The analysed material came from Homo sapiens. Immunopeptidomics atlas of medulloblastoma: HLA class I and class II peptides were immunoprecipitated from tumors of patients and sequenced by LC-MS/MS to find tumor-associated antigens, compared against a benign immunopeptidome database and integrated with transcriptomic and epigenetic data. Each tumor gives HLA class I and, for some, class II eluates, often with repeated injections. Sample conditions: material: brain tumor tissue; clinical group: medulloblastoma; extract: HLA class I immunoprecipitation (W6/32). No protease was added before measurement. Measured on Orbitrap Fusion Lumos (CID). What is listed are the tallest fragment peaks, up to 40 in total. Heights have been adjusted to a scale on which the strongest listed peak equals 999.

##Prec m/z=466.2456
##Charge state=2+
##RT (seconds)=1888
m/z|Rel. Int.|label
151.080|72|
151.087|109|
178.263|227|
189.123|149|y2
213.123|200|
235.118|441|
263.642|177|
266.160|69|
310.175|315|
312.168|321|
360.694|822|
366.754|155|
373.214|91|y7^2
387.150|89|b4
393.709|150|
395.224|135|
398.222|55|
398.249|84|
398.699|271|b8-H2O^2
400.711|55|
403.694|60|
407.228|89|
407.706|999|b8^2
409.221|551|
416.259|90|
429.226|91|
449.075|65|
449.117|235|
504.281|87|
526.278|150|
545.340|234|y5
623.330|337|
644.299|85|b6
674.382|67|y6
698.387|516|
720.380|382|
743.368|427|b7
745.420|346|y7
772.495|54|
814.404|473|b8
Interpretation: GEAETRVAV (almost certain)
Chemical formula: C38H66N12O15
Error: -0.4 ppm
Bonds covered: 6 of 8
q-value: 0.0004
Protein match: Insulin receptor (INSR, P06213)
Taxon: Homo sapiens
Measured neutral mass: 930.477 Da
Order not fixed by the main ion series: G1-E2, T5-R6